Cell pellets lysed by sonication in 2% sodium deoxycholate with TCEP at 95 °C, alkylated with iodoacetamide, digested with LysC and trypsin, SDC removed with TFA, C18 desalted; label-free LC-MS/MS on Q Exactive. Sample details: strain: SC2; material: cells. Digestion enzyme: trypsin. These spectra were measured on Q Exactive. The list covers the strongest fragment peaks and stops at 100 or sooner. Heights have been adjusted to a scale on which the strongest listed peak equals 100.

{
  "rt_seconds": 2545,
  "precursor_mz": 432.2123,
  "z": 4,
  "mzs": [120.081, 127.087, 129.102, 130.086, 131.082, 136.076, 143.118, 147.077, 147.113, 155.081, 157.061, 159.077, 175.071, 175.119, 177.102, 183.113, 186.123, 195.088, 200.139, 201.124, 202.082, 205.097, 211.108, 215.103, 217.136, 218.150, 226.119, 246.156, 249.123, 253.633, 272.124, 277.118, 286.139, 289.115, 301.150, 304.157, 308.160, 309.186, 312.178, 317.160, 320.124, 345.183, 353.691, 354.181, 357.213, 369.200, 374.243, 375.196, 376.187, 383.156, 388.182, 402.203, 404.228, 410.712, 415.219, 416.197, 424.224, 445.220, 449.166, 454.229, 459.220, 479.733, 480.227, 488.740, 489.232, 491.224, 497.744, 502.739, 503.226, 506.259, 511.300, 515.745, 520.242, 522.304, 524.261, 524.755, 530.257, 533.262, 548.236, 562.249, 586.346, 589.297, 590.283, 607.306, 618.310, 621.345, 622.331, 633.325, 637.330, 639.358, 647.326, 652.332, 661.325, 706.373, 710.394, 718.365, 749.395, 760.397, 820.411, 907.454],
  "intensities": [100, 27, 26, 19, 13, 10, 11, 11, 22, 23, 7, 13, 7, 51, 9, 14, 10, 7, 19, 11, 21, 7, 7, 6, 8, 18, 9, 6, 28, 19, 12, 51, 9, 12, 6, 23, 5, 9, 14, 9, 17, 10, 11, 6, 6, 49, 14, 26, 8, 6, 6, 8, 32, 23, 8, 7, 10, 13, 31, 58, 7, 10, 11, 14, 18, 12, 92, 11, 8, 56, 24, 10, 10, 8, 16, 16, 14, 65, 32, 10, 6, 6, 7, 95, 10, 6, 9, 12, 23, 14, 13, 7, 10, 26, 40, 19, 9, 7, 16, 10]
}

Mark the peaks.
120.081 is immonium F | 607.306 is y5+ | 497.744 is y9++ | 533.262 is y10++ | 454.229 is y8++ | 506.259 is y4+ | 175.119 is y1+ | 277.118 is b2+ | 369.200 is y3+ | 548.236 is b5+ | 249.123 is a2+ | 706.373 is y6+ | 410.712 is y7++ | 304.157 is y5++ | 202.082 is internal SN | 253.633 is y4++ | 489.232 is y4-NH3+ | 524.261 is y10-H2O++ | 524.755 is y10-NH3++ | 820.411 is y7+ | 488.740 is y9-H2O++ | 183.113 is internal VT-H2O | 312.178 is y2+ | 159.077 is internal AS | 445.220 is y8-H2O++ | 131.082 is internal AS-CO | 272.124 is internal VDG | 633.325 is a6+ | 289.115 is internal SSN | 201.124 is internal VT | 147.077 is internal SS-CO | 353.691 is y6++ | 661.325 is b6+ | 520.242 is a5+ | 618.310 is y12++ | 907.454 is y8+ | 286.139 is internal DGI | 376.187 is b3+ | 402.203 is y7-NH3++ | 590.283 is y5-NH3+ | 175.071 is internal SS | 157.061 is internal SS-H2O | 195.088 is internal HG | 215.103 is internal VD | 589.297 is y5-H2O+ | 388.182 is internal SSNV | 301.150 is internal SNV

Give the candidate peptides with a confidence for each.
{"FEVDGIASSNVTHGHR": 0.99}